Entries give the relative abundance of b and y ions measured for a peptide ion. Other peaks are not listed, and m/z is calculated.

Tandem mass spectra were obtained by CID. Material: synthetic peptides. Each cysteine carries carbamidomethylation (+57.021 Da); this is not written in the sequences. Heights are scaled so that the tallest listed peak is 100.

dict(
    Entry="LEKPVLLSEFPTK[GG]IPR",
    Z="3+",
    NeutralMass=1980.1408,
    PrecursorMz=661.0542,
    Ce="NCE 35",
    peaks=[(243.134, 4, "b2"), (272.172, 12, "y2"), (314.200, 2, "y4++"), (364.724, 4, "y5++"), (371.229, 2, "b3"), (385.256, 10, "y3"), (397.263, 4, "b7++"), (413.251, 79, "y6++"), (440.779, 3, "b8++"), (486.785, 34, "y7++"), (505.300, 12, "b9++"), (551.306, 6, "y8++"), (567.350, 5, "b5"), (578.834, 15, "b10++"), (594.822, 10, "y9++"), (627.394, 11, "y4"), (651.364, 3, "y10++"), (677.884, 2, "b12++"), (680.434, 6, "b6"), (707.906, 3, "y11++"), (728.441, 14, "y5"), (757.440, 2, "y12++"), (793.518, 16, "b7"), (798.953, 6, "b13++"), (805.967, 42, "y13++"), (825.494, 100, "y6"), (855.495, 22, "b14++"), (870.014, 11, "y14++"), (880.550, 4, "b8"), (904.022, 1, "b15++"), (934.536, 2, "y15++"), (972.562, 12, "y7"), (1009.593, 23, "b9"), (1101.605, 2, "y8"), (1156.661, 18, "b10"), (1188.637, 2, "y9")]
)

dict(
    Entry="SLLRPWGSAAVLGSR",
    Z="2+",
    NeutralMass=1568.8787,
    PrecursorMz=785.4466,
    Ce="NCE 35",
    peaks=[(314.207, 3, "b3"), (319.172, 2, "y3"), (432.257, 4, "y4"), (470.309, 23, "b4"), (484.769, 4, "b9++"), (520.288, 5, "b10++"), (531.325, 2, "y5"), (550.796, 6, "y11++"), (569.822, 4, "b11++"), (602.362, 3, "y6"), (626.364, 2, "b12++"), (628.847, 3, "y12++"), (654.875, 5, "b13++"), (673.399, 4, "y7"), (685.389, 5, "y13++"), (698.391, 1, "b14++"), (741.931, 6, "y14++"), (753.441, 11, "b6"), (760.431, 5, "y8"), (810.462, 2, "b7"), (817.453, 13, "y9"), (897.494, 2, "b8"), (968.531, 3, "b9"), (1003.532, 5, "y10"), (1039.568, 11, "b10"), (1100.585, 100, "y11"), (1138.637, 18, "b11"), (1251.721, 10, "b12"), (1308.742, 4, "b13"), (1395.774, 9, "b14")]
)

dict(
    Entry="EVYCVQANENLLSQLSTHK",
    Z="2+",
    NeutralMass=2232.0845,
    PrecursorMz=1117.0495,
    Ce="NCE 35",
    peaks=[(385.219, 8, "y3"), (392.182, 4, "b3"), (472.251, 32, "y4"), (552.212, 10, "b4"), (585.336, 27, "y5"), (635.344, 1, "y11++"), (651.281, 15, "b5"), (713.394, 19, "y6"), (727.884, 3, "y13++"), (779.339, 11, "b6"), (791.913, 6, "y14++"), (800.426, 100, "y7"), (841.447, 19, "y15++"), (850.376, 18, "b7"), (913.510, 77, "y8"), (921.462, 43, "y16++"), (964.419, 8, "b8"), (1002.994, 54, "y17++"), (1026.594, 34, "y9"), (1043.997, 15, "b18++"), (1052.528, 14, "y18++"), (1093.462, 20, "b9"), (1140.637, 42, "y10"), (1207.505, 5, "b10"), (1269.680, 35, "y11"), (1320.589, 19, "b11"), (1383.723, 80, "y12"), (1433.673, 18, "b12"), (1454.760, 76, "y13"), (1520.705, 4, "b13"), (1582.818, 53, "y14"), (1648.764, 4, "b14"), (1681.887, 14, "y15"), (1761.848, 11, "b15"), (1841.917, 4, "y16"), (1848.880, 3, "b16"), (1949.927, 3, "b17")]
)

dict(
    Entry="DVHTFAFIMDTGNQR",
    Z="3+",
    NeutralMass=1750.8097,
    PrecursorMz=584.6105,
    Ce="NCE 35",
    peaks=[(175.119, 3, "y1"), (215.103, 2, "b2"), (227.108, 3, "b4++"), (288.148, 4, "y5++"), (300.642, 1, "b5++"), (303.178, 5, "y2"), (345.662, 8, "y6++"), (352.162, 2, "b3"), (409.695, 8, "b7++"), (411.182, 36, "y7++"), (417.220, 15, "y3"), (453.209, 7, "b4"), (466.237, 74, "b8++"), (467.724, 12, "y8++"), (474.242, 54, "y4"), (531.758, 56, "b9++"), (541.258, 10, "y9++"), (575.290, 73, "y5"), (576.777, 8, "y10++"), (589.271, 3, "b10++"), (600.278, 8, "b5"), (639.795, 100, "b11++"), (650.311, 2, "y11++"), (668.306, 17, "b12++"), (671.315, 7, "b6"), (690.317, 59, "y6"), (700.835, 4, "y12++"), (725.327, 12, "b13++"), (769.364, 2, "y13++"), (789.356, 14, "b14++"), (818.383, 60, "b7"), (821.357, 31, "y7"), (931.467, 72, "b8"), (934.441, 3, "y8"), (1062.508, 9, "b9"), (1177.535, 2, "b10")]
)